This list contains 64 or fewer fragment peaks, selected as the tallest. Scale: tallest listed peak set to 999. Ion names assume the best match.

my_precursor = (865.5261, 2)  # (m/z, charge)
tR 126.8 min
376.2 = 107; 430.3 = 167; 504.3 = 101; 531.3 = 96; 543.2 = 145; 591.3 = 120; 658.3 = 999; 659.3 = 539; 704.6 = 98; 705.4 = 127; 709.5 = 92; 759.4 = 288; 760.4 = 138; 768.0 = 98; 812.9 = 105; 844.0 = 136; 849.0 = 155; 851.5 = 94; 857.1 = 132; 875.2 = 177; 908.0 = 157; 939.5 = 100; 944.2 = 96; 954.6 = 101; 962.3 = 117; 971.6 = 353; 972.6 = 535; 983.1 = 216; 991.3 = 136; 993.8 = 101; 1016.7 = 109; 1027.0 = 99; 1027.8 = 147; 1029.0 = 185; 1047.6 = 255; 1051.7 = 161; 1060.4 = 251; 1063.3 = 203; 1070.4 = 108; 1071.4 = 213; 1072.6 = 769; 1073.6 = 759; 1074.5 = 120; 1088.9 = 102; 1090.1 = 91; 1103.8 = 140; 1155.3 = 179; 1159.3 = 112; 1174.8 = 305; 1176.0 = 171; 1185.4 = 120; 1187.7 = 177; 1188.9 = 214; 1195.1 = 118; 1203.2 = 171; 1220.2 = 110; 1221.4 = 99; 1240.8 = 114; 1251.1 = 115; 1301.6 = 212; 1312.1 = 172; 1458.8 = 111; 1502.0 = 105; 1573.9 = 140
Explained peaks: 376.2 = y1, 430.3 = b2, 504.3 = y3, 591.3 = y4, 658.3 = b4, 659.3 = b4 isotope, 759.4 = b5, 760.4 = b5 isotope, 971.6 = y8, 1072.6 = y9, 1187.7 = y10
Putative peptide: (tmt)-SIIDTPGILSGAK(tmt)
ID confidence: 0.99
Competing matches: none close
Modified residues: a TMT 6/10/11-plex tag on the N-terminus and a TMT 6/10/11-plex tag on K13
Calculated mass: 1729.0391 Da
Bond coverage: 7 of 12
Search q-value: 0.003
Protein: EH domain-containing protein 2 (EHD2, Q9NZN4)
Species: Homo sapiens
Termini: one end was not made by the enzyme
Order not fixed by the main ion series: S1-I2, P6-L9, G11-A12

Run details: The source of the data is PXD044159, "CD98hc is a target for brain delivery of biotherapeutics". This one is from Homo sapiens. Protein digestion was performed with trypsin. Acquisition: CID on Orbitrap Fusion. Fragment masses are of low resolution, good to about 0.5 m/z.